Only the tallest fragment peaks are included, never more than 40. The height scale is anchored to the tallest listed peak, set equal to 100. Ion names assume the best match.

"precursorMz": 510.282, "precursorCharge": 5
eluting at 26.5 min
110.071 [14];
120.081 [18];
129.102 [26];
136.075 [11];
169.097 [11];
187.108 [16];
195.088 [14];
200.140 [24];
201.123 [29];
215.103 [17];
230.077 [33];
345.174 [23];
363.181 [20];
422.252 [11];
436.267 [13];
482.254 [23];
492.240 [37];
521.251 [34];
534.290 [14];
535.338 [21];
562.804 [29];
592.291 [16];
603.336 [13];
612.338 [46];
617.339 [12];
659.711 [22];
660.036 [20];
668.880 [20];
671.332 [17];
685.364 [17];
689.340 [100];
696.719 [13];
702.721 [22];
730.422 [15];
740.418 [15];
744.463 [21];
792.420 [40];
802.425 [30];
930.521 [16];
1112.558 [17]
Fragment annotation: y3 363.181 | y5 521.251 | y6 592.291 | y7 689.340 | y7^2+ 345.174 | y8 802.425 | y9 930.521 | y10^2+ 534.290 | y11^2+ 562.804 | y12^2+ 612.338 | y13^2+ 668.880 | y19^3+ 659.711 | y20^3+ 702.721 | y21^3+ 740.418 | b2 215.103 | b10 1112.558 | y7-H2O 671.332 | y12-H2O^2+ 603.336 | a2 187.108 | internal-PA 169.097 | internal-GH 195.088 | internal-DN 230.077 | internal-VGHK 422.252 | internal-GHKI 436.267 | imm(H) 110.071
Candidate: VDNLEGLKENVIVGHKIPAGTGMR
Confidence: confident
Other candidates: none in contention
Mods: none
Calculated mass: 2546.3639 Da
Share of listed intensity explained: 64%
Cleavages seen: 15 of 23
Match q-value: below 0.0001
Protein: DNA-directed RNA polymerase subunit beta' (rpoC, F0RA29)
Taxon: Cellulophaga lytica
Precursor neutral mass: 2546.374 Da
Residues the ladder does not order: V1-D2, G6-N10, G20-T21, G22-R24

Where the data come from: Organisms in this study: Cellulophaga lytica and Pseudosulfitobacter pseudonitzschiae. Cells harvested from RMAR agar plates, lysed in SDS/DTT buffer by sonication, digested using protein aggregation capture on microparticles; nano-LC (nLC1000) Orbitrap Exploris 480 data-dependent MS/MS, label-free quantification with MaxQuant. Conditions of this sample: material: cells from agar colonies; medium: RMAR agar (1.2% agar). Enzyme used for proteolysis: trypsin. For these measurements the instrument was Orbitrap Exploris 480 and fragmentation was done by HCD.